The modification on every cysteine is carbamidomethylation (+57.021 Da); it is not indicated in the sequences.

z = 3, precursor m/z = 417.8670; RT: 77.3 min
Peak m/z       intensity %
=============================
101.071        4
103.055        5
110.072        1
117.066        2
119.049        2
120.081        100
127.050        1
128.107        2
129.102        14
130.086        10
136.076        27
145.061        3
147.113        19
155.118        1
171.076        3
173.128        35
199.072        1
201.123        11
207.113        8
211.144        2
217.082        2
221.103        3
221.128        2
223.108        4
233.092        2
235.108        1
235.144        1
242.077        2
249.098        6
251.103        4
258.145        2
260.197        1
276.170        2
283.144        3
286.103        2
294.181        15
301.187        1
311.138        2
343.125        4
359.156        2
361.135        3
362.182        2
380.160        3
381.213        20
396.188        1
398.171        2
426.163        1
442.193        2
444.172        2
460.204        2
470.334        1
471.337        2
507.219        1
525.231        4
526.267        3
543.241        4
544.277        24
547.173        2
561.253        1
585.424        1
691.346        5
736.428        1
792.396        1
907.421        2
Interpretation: TVGSDTFYSFK
Match probability: 0.99
Molecular formula: C58H82N12O19
Theoretical neutral mass: 1250.5819 Da
Intensity explained: 84%
Organism: Homo sapiens
Precursor neutral mass: 1250.579 Da
Identified fragments: int(GS-CO) at 117.066 | imm F at 120.081 | int(GS-H2O) at 127.050 | y1-H2O at 129.102 | y1-NH3 at 130.086 | imm Y at 136.076 | int(GS) at 145.061 | y1 at 147.113 | a2 at 173.128 | int(DT-H2O) at 199.072 | b2 at 201.123 | int(SF-CO) at 207.113 | int(DT) at 217.082 | int(YS-CO) at 223.108 | int(YS-H2O) at 233.092 | int(SF) at 235.108 | int(YS) at 251.103 | b3 at 258.145 | y2-H2O at 276.170 | int(FY-CO) at 283.144 | y2 at 294.181 | int(FY) at 311.138 | int(VGSD) at 359.156 | int(GSDT) at 361.135 | int(FYS-H2O) at 380.160 | y3 at 381.213 | int(FYS) at 398.171 | b5-H2O at 442.193 | b5 at 460.204 | y4-H2O at 526.267 | b6-H2O at 543.241 | y4 at 544.277 | b6 at 561.253 | y5 at 691.346 | y6 at 792.396 | y7 at 907.421

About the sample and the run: Biological source: Homo sapiens. Sample details: extract: depleted plasma, basic reversed-phase peptide fraction; fraction: 1. Proteins were subjected to digestion with trypsin. The spectra were recorded with HCD fragmentation.